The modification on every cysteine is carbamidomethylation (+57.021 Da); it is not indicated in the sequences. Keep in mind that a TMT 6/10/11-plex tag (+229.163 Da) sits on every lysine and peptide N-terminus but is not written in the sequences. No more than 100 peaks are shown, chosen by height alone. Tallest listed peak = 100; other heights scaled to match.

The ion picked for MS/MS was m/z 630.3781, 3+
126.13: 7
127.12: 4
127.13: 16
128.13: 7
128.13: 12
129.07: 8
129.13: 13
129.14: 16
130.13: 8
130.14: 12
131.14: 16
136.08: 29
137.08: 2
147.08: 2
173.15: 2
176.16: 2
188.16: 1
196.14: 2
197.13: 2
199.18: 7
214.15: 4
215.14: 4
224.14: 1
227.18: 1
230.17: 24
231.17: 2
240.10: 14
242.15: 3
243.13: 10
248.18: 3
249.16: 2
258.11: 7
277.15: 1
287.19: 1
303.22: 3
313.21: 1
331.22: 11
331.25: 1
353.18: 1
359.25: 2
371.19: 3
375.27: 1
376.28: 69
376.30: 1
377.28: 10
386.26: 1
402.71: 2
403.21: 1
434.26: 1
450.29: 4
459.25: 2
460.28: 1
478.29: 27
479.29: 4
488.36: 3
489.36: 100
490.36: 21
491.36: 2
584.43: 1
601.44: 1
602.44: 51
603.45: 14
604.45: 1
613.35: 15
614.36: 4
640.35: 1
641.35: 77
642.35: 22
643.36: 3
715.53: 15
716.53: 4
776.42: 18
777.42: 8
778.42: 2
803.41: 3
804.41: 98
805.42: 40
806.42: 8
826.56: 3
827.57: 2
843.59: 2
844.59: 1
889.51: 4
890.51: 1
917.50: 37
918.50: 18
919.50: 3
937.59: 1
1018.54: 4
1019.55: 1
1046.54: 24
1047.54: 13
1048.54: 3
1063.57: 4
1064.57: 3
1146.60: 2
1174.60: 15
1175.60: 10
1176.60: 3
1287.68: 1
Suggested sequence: TFYYLEQLILK
ID confidence: 99%
Next best: n/a
Molecular formula: C87[13C]8H147N15[15N]2O22; Explained intensity: 95%; Measured neutral mass: 1888.112 Da; Residues the ladder does not order: none
What each peak is:
- y2, 489.36
- b4, 804.41
- b3, 641.35
- y1, 376.28
- y3, 602.44
- b4 isotope, 805.42
- b5, 917.50
- Y immonium, 136.08
- b2, 478.29
- b6, 1046.54
- cleaved tag, 230.17
- b3 isotope, 642.35
- y2 isotope, 490.36
- b5 isotope, 918.50
- a4, 776.42
- tag reporter, 129.14
- tag reporter, 127.13
- tag reporter, 131.14
- b7, 1174.60
- a3, 613.35
- y4, 715.53
- internal EQ-H2O, 240.10
- y3 isotope, 603.45
- tag reporter, 129.13
- b6 isotope, 1047.54
- tag reporter, 128.13
- tag reporter, 130.14
- b1, 331.22
- y1 isotope, 377.28
- internal LE, 243.13
- b7 isotope, 1175.60
- a4 isotope, 777.42
- tag reporter, 130.13
- b4 2nd isotope, 806.42
- tag reporter, 128.13
- internal EQ, 258.11
- tag reporter, 126.13
- internal LI-CO, 199.18
- b2 isotope, 479.29
- internal QL-CO, 214.15
- y4 isotope, 716.53
- a5, 889.51
- internal LE-CO, 215.14
- a3 isotope, 614.36
- a2, 450.29
- tag reporter, 127.12
- a6, 1018.54
- b5 2nd isotope, 919.50
- y5-NH3, 826.56
- internal LEQ, 371.19
- b7 2nd isotope, 1176.60
- b6 2nd isotope, 1048.54
- b3 2nd isotope, 643.36
- a1, 303.22
- internal QL, 242.15
- y5, 843.59
- internal YL-CO, 249.16
- y5-NH3 isotope, 827.57
- a7, 1146.60
- Y immonium isotope, 137.08
- y1-NH3, 359.25
- cleaved tag isotope, 231.17
- y2 2nd isotope, 491.36
- a4 2nd isotope, 778.42
- a6 isotope, 1019.55
- a5 isotope, 890.51
- y3 2nd isotope, 604.45
- y3-H2O, 584.43
- y5 isotope, 844.59
- b8, 1287.68
- internal LI, 227.18
- internal LEQ-H2O, 353.18
- internal YL, 277.15
- b2-H2O, 460.28

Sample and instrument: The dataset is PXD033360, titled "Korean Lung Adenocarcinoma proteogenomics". The sample was sourced from Homo sapiens. Recorded for this sample: material: lung tissue; clinical group: never-smoker lung adenocarcinoma without EGFR or ALK alteration; extract: tryptic peptides, high-pH reversed-phase fraction, global proteome; fraction: 1. Enzyme used for proteolysis: trypsin. Acquisition: HCD on Q Exactive.